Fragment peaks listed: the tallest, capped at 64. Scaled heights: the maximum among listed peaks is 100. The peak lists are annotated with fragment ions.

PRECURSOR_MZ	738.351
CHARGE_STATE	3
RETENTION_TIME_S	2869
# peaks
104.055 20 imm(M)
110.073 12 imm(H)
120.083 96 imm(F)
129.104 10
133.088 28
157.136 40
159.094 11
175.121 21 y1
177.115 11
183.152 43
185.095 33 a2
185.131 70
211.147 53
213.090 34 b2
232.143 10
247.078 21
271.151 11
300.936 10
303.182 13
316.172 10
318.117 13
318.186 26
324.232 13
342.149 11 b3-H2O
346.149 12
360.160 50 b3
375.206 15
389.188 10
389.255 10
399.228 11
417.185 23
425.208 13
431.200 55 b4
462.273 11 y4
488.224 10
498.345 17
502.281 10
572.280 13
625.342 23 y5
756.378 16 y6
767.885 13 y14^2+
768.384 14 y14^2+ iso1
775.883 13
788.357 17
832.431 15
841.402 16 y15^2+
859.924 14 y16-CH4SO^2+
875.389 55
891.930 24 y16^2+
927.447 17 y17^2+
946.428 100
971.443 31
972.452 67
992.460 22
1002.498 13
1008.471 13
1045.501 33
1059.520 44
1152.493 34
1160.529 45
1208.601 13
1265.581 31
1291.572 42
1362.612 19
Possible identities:
* DPFATM(ox)GNGVSLNHMYSVTR - 80%
* DPFATMGNGVSLNHM(ox)YSVTR - 10%
Species: Carnobacterium divergens
Another precursor seems to contribute: IAMDVASSEFYDK, 2+, precursor 738.35. Ions: 185.13 is b2, 316.17 is b3, 425.21 is y3, 572.28 is y4, 788.36 is y6, 875.39 is y7, 946.43 is y8, 1045.50 is y9, 1160.53 is y10, 1291.57 is y11, 1362.61 is y12

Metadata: Recorded for this sample: material: bacterial cells; medium: meat simulation medium; time: exponential growth phase. Enzymatic digestion was performed using trypsin. The mass spectrometer used was Q Exactive HF-X, with HCD as the fragmentation method.